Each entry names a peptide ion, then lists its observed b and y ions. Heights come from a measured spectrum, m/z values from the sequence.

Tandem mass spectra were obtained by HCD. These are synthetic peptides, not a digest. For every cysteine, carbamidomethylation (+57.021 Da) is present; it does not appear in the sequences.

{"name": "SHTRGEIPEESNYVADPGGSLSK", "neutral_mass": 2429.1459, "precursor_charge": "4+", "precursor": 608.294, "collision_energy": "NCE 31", "mass_to_charge": [147.113, 225.098, 234.145, 323.182, 347.229, 380.695, 391.201, 439.728, 482.247, 491.282, 500.895, 504.249, 548.304, 568.770, 612.286, 645.357, 668.311, 669.308, 750.839, 760.384, 781.395, 800.374, 831.421, 835.892, 930.489, 1007.490, 1136.533, 1223.565, 1337.608], "intensity": [5, 1, 4, 38, 2, 5, 7, 3, 2, 3, 3, 8, 11, 20, 20, 100, 8, 88, 55, 17, 42, 7, 49, 2, 7, 4, 3, 2, 3], "annotation": ["y1", "b2", "y2", "y7(2+)", "y3", "y8(2+)", "b7(2+)", "b8(2+)", "b4", "y5", "b13(3+)", "b9(2+)", "y6", "b10(2+)", "b11(2+)", "y7", "b6", "b12(2+)", "b13(2+)", "y8", "b7", "b14(2+)", "y9", "b15(2+)", "y10", "b9", "b10", "b11", "b12"]}

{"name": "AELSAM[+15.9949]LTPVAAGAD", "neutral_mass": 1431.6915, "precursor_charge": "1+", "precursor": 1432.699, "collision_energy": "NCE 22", "mass_to_charge": [404.178, 472.240, 600.299, 619.276, 701.346, 732.360, 814.430, 833.407, 930.460, 961.466, 1029.529, 1032.503, 1100.566, 1119.535, 1171.603, 1228.624, 1232.619, 1299.661], "intensity": [2, 1, 100, 5, 19, 12, 7, 61, 3, 7, 38, 5, 28, 4, 44, 10, 3, 24], "annotation": ["y5", "b5", "y7", "b6", "y8", "b7", "y9", "b8", "b9", "y10", "b10", "y11", "b11", "y12", "b12", "b13", "y13", "b14"]}

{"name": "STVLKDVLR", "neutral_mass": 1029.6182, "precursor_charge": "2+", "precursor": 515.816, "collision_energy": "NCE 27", "mass_to_charge": [175.119, 189.087, 288.155, 288.203, 315.700, 372.242, 387.271, 401.239, 421.777, 472.300, 502.298, 630.393, 644.361, 743.477, 842.546, 856.514], "intensity": [18, 31, 48, 5, 6, 27, 26, 13, 74, 26, 59, 98, 13, 100, 39, 7], "annotation": ["y1", "b2", "b3", "y2", "y5(2+)", "y6(2+)", "y3", "b4", "y7(2+)", "y8(2+)", "y4", "y5", "b6", "y6", "y7", "b8"]}

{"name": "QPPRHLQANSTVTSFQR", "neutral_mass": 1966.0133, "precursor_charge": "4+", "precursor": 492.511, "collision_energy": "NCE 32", "mass_to_charge": [175.119, 225.627, 226.119, 303.178, 319.666, 410.883, 450.246, 464.759, 520.262, 521.781, 537.278, 565.297, 598.308, 615.821, 616.331, 638.326, 665.355, 737.394, 857.474], "intensity": [10, 2, 1, 11, 4, 1, 29, 4, 1, 3, 55, 4, 40, 7, 4, 100, 1, 16, 1], "annotation": ["y1", "y3(2+)", "b2", "y2", "y5(2+)", "b11(3+)", "y3", "b8(2+)", "y9(2+)", "b9(2+)", "y4", "b10(2+)", "b16(3+)", "b11(2+)", "b5", "y5", "b12(2+)", "y6", "b7"]}

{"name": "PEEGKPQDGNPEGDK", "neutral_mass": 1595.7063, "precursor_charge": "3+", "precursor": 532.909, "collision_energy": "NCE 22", "mass_to_charge": [147.113, 227.103, 262.140, 273.132, 319.161, 319.661, 356.145, 413.167, 441.204, 469.714, 526.736, 528.733, 541.262, 545.257, 621.291, 639.784, 668.294, 685.813, 716.321, 725.808, 750.334, 831.348, 1052.464], "intensity": [7, 39, 1, 1, 11, 1, 9, 1, 8, 2, 9, 16, 5, 7, 22, 12, 2, 100, 5, 15, 63, 3, 2], "annotation": ["y1", "b2", "y2", "y5(2+)", "y3", "b6(2+)", "b3", "b4", "b8(2+)", "b9(2+)", "b10(2+)", "y10(2+)", "b5", "y5", "y12(2+)", "b12(2+)", "b13(2+)", "y13(2+)", "y7", "b14(2+)", "y14(2+)", "y8", "b10"]}

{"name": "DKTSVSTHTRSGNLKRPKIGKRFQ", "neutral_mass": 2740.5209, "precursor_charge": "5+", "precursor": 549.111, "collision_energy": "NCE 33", "mass_to_charge": [147.076, 173.092, 244.129, 294.145, 318.185, 345.177, 374.727, 432.209, 450.246, 457.630, 487.301, 565.351, 578.341, 595.695, 629.378, 629.399, 635.362, 675.064, 703.063, 708.747, 737.758, 764.768, 770.780, 799.791], "intensity": [42, 1, 39, 1, 4, 11, 4, 4, 3, 1, 1, 2, 23, 3, 25, 25, 8, 32, 5, 23, 100, 3, 46, 22], "annotation": ["y1", "b3(2+)", "b2", "y2", "y5(2+)", "b3", "y6(2+)", "b4", "y3", "y11(3+)", "y8(2+)", "y9(2+)", "y4", "y15(3+)", "y16(3+)", "y10(2+)", "y5", "y17(3+)", "b19(3+)", "y18(3+)", "y19(3+)", "b21(3+)", "y20(3+)", "y21(3+)"]}